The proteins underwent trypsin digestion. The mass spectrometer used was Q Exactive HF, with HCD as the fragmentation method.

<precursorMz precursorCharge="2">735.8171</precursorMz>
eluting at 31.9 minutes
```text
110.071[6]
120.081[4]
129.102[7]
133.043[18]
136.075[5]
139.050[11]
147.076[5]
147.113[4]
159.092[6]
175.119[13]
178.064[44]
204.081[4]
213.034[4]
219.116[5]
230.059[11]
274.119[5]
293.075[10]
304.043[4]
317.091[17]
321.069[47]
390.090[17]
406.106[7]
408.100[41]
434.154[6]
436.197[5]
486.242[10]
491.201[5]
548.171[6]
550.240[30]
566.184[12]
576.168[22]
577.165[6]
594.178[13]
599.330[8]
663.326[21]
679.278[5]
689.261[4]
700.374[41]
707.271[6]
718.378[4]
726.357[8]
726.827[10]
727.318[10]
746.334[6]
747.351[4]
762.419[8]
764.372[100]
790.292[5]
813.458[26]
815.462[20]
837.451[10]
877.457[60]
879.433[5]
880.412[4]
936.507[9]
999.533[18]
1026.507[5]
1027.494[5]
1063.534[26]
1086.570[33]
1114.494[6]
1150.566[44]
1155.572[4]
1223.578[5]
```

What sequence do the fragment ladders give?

The precursor at m/z 735.8171 with charge 2+ has a neutral mass of 1469.620 Da.

The y series is read from the C-terminus and starts from water plus a proton (19.018):
y1 175.119: +156.101 = R
y3 436.197: +261.078 = a gap consistent with C(+57.02) + T, or M(+15.99) + N
y4 550.240: +114.043 = N
y5 663.326: +113.086 = L/I
y6 764.372: +101.046 = T
y7 877.457: +113.085 = L/I
y8 1063.534: +186.077 = W
y9 1150.566: +87.032 = S
Delta (MH+ - last y): 320.06 = possibly C(+57.02) + C(+57.02)

From the N-terminus, the b series, with one proton (1.007) as its origin:
b2 321.069: +320.062 = possibly C(+57.02) + C(+57.02)
b3 408.100: +87.031 = S
b4 594.178: +186.078 = W
b5 707.271: +113.093 = L/I

From these steps alone: <320.062>SWLTLN<261.078>R. Mass does not tell L from I, so L stands for either.

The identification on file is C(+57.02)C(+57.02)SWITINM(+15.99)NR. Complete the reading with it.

320.062 = C(+57.02)C(+57.02) (calculated 320.061)
261.078 = M(+15.99)N (calculated 261.078)
The peptide's calculated mass is 1469.621 Da.

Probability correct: 0.99
Ions assigned: 175.119 -> y1, 436.197 -> y3, 550.240 -> y4, 663.326 -> y5, 764.372 -> y6, 877.457 -> y7, 1063.534 -> y8, 1150.566 -> y9, 321.069 -> b2, 408.100 -> b3, 594.178 -> b4, 707.271 -> b5, 486.242 -> y4-CH4SO, 599.330 -> y5-CH4SO, 700.374 -> y6-CH4SO, 747.351 -> y6-NH3, 813.458 -> y7-CH4SO, 999.533 -> y8-CH4SO, 1086.570 -> y9-CH4SO, 390.090 -> b3-H2O, 576.168 -> b4-H2O, 133.043 -> a1, 293.075 -> a2, 566.184 -> a4, 274.119 -> int SW, 159.092 -> imm. W